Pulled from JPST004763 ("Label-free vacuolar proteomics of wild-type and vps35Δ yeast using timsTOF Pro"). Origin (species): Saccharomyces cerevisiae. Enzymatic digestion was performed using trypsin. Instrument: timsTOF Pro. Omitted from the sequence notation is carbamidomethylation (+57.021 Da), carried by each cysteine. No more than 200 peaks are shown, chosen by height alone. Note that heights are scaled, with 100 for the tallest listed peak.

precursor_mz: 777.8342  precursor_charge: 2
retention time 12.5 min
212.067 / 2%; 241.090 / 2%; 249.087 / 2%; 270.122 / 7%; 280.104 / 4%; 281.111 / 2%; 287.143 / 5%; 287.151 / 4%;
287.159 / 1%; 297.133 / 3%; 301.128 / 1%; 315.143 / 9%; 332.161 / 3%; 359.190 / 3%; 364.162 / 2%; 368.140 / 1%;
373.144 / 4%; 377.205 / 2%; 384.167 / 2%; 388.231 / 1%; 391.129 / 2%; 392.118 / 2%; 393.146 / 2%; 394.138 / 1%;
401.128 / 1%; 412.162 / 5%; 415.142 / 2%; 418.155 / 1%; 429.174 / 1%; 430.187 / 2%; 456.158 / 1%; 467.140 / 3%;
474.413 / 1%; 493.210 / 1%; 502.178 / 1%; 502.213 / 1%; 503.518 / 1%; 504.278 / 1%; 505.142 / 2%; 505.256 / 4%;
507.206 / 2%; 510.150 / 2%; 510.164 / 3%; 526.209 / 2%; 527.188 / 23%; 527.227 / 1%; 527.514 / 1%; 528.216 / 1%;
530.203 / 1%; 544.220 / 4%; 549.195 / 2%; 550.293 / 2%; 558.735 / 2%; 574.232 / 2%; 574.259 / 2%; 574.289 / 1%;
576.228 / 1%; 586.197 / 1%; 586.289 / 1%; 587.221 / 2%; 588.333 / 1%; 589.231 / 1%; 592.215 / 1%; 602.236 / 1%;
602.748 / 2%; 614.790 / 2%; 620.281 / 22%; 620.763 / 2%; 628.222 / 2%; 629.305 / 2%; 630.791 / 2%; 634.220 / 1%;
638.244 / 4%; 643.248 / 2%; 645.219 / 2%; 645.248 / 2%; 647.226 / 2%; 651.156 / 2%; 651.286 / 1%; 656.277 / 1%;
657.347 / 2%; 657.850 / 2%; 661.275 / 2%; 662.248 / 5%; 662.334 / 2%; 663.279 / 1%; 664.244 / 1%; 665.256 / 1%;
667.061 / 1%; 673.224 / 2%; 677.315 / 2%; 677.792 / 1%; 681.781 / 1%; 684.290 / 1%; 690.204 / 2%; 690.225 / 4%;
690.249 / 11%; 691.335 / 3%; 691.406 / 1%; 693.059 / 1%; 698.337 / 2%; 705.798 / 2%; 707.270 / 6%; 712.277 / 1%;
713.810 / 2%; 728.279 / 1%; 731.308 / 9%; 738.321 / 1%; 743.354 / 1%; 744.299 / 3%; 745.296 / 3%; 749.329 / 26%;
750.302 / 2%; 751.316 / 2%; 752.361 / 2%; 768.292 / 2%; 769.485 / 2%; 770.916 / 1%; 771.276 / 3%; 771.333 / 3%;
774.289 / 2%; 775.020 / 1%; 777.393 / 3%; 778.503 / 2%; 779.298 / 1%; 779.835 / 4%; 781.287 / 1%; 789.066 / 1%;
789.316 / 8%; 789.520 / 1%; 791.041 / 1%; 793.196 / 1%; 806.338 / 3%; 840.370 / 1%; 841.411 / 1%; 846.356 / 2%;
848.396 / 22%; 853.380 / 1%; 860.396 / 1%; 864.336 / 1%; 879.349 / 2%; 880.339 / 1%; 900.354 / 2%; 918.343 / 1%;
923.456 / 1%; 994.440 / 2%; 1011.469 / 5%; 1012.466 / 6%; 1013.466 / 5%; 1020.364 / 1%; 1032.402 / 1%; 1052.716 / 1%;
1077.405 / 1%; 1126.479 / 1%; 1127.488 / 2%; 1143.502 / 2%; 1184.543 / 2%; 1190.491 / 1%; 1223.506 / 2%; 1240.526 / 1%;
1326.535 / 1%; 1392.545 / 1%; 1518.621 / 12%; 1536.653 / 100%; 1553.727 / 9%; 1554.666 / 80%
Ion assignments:
377.205,y3
505.256,y4
620.281,y5
749.329,y6
848.396,y7
1011.469,y8
1126.479,y9
1240.526,y10
620.763,y10 2+
713.810,y11 2+
315.143,b2
544.220,b4
707.270,b5
806.338,b6
359.190,y3-H2O
731.308,y6-H2O
994.440,y8-NH3
1223.506,y10-NH3
297.133,b2-H2O
412.162,b3-NH3
526.209,b4-H2O
527.188,b4-NH3
690.249,b5-NH3
789.316,b6-NH3
918.343,b7-NH3
1032.402,b8-H2O
287.151,a2
1554.666,parent
502.178,int EDQE
507.206,int DYVE
1012.466,y8 M+1
1013.466,y8 M+2
Suggested sequence: QWNDYVEDQETK [very strong, 99%]
Mods: none
Chemical formula: C67H95N17O26
Theoretical neutral mass: 1553.6634 Da
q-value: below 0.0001
Organism: Saccharomyces cerevisiae
Neutral mass: 1553.654 Da